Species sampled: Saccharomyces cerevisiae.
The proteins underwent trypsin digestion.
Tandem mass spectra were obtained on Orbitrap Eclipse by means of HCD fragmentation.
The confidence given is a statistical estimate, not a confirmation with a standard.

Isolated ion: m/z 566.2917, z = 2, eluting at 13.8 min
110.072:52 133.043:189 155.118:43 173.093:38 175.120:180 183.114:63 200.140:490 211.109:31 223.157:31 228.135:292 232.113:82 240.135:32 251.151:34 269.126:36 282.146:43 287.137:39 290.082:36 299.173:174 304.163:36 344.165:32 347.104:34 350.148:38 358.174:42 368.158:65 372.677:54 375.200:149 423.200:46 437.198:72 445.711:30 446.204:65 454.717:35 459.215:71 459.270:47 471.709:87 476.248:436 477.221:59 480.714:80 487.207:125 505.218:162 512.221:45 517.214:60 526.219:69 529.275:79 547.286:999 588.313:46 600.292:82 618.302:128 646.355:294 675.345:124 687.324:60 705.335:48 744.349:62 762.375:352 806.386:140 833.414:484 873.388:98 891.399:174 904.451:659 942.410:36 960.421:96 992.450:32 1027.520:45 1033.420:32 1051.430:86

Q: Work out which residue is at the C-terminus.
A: Arginine, symbol R.

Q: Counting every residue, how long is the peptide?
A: Peptide length = 10 residues.

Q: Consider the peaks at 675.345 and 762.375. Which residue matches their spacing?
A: For a gap of 87.030, the match is serine (S), with residue mass 87.032.

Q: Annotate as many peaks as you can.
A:
175.12 y1
200.14 a2
211.11 b2-NH3
228.14 b2
282.15 b3-NH3
299.17 b3
459.27 y3
588.31 y4
675.35 y5
762.38 y6
833.41 y7
904.45 y8

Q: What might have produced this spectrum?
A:
  NLAASSEK[Acetyl]NR, very high
Probable co-eluting peptide: ETHHISGEC[Carbamidomethyl]VATAER/3 at m/z 566.26, with y2 304.16, b3 368.16, y3 375.20, y4 476.25, b4 505.22, y5 547.29, b5 618.30, y6 646.36, b6 705.34, y7 806.39, b8 891.40, y9 992.45, b9 1051.43